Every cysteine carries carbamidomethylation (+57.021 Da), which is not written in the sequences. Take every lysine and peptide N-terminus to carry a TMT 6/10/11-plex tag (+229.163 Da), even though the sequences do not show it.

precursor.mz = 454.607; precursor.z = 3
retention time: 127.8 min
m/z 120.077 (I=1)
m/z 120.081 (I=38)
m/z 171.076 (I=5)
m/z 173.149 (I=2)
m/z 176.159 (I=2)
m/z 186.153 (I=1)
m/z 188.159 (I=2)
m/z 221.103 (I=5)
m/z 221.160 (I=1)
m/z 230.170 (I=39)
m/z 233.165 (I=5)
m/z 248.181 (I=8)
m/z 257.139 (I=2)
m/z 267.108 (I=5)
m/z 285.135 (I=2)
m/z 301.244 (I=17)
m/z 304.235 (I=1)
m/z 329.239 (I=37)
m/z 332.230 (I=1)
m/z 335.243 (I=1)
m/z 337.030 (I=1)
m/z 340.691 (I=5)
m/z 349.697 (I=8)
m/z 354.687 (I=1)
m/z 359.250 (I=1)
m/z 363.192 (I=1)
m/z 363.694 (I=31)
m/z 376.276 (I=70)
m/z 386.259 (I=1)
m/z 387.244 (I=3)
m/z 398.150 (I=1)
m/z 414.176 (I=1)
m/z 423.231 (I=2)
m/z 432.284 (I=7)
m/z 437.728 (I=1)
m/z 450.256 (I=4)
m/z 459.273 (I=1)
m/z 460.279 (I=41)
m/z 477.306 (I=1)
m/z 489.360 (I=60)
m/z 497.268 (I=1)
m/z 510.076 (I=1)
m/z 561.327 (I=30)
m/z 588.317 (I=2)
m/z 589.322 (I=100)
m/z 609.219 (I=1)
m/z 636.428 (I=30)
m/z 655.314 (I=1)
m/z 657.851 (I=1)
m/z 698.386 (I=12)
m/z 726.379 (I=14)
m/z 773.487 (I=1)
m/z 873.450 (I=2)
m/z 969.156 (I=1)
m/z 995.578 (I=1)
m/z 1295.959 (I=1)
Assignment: VMEHFIK
Certainty: near certain
Mods: only the fixed ones
Formula: C58[13C]8H106N12[15N]2O14S
Explained intensity: 88%
Protein: Endoplasmic reticulum chaperone BiP (HSPA5, P11021)
Taxon: Homo sapiens
Residues the ladder does not order: none
Marked peaks:
376.28  y1
489.36  y2
636.43  y3
773.49  y4
387.24  y4^2
329.24  b1
460.28  b2
589.32  b3
726.38  b4
363.69  b4^2
873.45  b5
359.25  y1-NH3
354.69  b4-H2O^2
301.24  a1
432.28  a2
561.33  a3
698.39  a4
257.14  int HF-CO
267.11  int EH
285.14  int HF
398.15  int MEH
414.18  int EHF
120.08  imm(F)
230.17  tag ion

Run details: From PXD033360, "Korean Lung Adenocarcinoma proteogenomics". Sampled organism(s): Homo sapiens. Recorded for this sample: material: lung tissue; clinical group: never-smoker lung adenocarcinoma without EGFR or ALK alteration; extract: tryptic peptides, high-pH reversed-phase fraction, global proteome; fraction: 15. The peptides come from proteins digested with trypsin. Instrument: Q Exactive; fragmentation: HCD.